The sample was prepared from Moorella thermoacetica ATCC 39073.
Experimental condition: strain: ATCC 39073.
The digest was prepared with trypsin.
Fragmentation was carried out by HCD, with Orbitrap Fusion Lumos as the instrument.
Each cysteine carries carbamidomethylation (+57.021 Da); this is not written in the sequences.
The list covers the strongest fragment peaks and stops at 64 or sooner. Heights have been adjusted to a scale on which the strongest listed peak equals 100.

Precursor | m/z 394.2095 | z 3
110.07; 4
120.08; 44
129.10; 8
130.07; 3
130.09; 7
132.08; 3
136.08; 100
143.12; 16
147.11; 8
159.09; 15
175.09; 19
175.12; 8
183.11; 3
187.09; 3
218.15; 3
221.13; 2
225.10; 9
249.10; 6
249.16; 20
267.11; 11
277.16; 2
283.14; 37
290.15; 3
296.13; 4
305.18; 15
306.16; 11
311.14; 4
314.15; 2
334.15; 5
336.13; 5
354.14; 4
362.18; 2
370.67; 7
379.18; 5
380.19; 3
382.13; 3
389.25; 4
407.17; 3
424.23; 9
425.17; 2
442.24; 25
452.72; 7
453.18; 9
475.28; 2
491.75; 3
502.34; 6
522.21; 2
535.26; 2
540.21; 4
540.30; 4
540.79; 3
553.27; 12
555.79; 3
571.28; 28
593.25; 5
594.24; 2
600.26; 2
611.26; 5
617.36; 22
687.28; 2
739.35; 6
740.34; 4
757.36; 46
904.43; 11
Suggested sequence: unknown
Observed mass: 1179.607 Da